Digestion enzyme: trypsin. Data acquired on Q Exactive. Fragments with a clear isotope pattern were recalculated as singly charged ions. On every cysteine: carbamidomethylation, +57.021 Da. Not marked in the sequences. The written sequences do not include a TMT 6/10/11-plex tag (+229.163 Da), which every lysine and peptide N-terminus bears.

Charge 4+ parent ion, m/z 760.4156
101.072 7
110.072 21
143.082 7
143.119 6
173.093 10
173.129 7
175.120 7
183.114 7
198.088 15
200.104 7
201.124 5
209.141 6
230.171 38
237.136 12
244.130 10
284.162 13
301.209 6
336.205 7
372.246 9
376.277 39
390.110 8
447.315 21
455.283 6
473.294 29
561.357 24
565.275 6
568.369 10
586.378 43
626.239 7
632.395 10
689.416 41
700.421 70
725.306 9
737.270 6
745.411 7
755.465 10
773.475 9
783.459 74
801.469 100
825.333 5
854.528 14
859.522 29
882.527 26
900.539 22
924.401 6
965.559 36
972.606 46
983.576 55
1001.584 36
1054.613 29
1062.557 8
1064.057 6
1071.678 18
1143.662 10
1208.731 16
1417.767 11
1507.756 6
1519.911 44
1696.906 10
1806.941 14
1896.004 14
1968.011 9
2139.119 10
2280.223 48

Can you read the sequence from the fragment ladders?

For precursor m/z 760.4156 and charge 4+: neutral mass 3037.633 Da.

For the y series, read from the C-terminus and start from water plus a proton (19.018):
y1 376.277: +357.259 = K(+229.16)
y2 447.315: +71.038 = A
y3 561.357: +114.042 = N
y4 632.395: +71.038 = A
y5 689.416: +57.021 = G
y7 859.522: +170.106 = a gap consistent with A + V, or G + L/I
y8 972.606: +113.084 = L/I
y9 1071.678: +99.072 = V
y10 1208.731: +137.053 = H
y? 1696.906: +488.175 = a gap, left open
y? 1896.004: +199.098 = a gap consistent with A + Q
y? 2139.119: +243.115 = a gap consistent with G + W, or R + S
Subtract the last y ion from the whole peptide (MH+): 899.52 = a gap, left open

b ladder from the N-terminus, baseline proton = 1.007:
b1 301.209: +300.202 = A with the terminal +229.16
b2 372.246: +71.037 = A
b3 473.294: +101.048 = T
b4 586.378: +113.084 = L/I
b5 700.421: +114.043 = N
b6 801.469: +101.048 = T
b7 900.539: +99.070 = V
b8 1001.584: +101.045 = T
b10 1143.662: +142.078 = perhaps A + A

Combined: AATLNTVT[142.078 Da][199.098 Da][488.175 Da]HVL[170.106 Da]GANAK. These steps give only the mass of each gap. Each L may be isoleucine.

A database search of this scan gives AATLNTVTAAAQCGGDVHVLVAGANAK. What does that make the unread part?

142.078: AA, 142.074 by calculation
199.098: AQ, 199.096 by calculation
488.175: C[+57.0215]GGDV, 488.169 by calculation
170.106: VA, 170.106 by calculation
The peptide's calculated mass is 3037.638 Da.

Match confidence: 99%
Annotation: immonium Q at 101.072, immonium H at 110.072, internal AA at 143.082, internal AT at 173.093, internal TV-CO at 173.129, internal TV-H2O at 183.114, internal AQ at 200.104, internal TV at 201.124, internal VH-CO at 209.141, tag ion at 230.171, internal VH at 237.136, internal TAA at 244.130, b1 at 301.209, internal VHV at 336.205, b2 at 372.246, y1 at 376.277, internal CGGD at 390.110, y2 at 447.315, b3-H2O at 455.283, b3 at 473.294, y3 at 561.357, b4-H2O at 568.369, b4 at 586.378, y4 at 632.395, y5 at 689.416, b5 at 700.421, a6 at 773.475, b6-H2O at 783.459, b6 at 801.469, y7 at 859.522, b7-H2O at 882.527, b7 at 900.539, y8 at 972.606, b8-H2O at 983.576, b8 at 1001.584, b9-H2O at 1054.613, y9 at 1071.678, b10 at 1143.662, y10 at 1208.731, y15 at 1696.906, y16-H2O at 1806.941, y17 at 1896.004, y20 at 2139.119